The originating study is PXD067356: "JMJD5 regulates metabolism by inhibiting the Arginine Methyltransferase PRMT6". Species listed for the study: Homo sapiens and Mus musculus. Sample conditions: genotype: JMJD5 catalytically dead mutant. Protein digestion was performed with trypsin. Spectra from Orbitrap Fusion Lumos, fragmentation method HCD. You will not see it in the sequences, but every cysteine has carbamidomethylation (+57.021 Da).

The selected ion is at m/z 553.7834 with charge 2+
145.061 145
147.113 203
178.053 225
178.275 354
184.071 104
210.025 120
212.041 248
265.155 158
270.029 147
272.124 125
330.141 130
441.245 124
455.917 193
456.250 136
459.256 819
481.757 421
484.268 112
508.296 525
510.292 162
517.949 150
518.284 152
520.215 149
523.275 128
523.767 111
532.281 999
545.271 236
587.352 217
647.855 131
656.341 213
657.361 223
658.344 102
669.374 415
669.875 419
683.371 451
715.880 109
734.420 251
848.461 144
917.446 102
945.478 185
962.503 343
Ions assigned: 147.113: y1 +K | 459.256: y4 +PSQ | 587.352: y5 +K | 734.420: y6 +F | 848.461: y7 +N | 962.503: y9 +GG | 481.757: y9²⁺ | 145.061: b1 +(carb)-T | 520.215: b5 | 441.245: y4-H2O | 945.478: y9-NH3 | 184.071: b2-H2O | 545.271: parent-NH3²⁺
What it could be:
  (carb)-TGGNFKPSQK	very likely
PTMs: carbamylation on the N-terminus
Elemental formula: C47H75N15O16
Precursor mass error: +0.6 ppm
Share of listed intensity explained: 35%
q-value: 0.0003
Observed mass: 1105.552 Da
Residues the ladder does not order: P7-Q9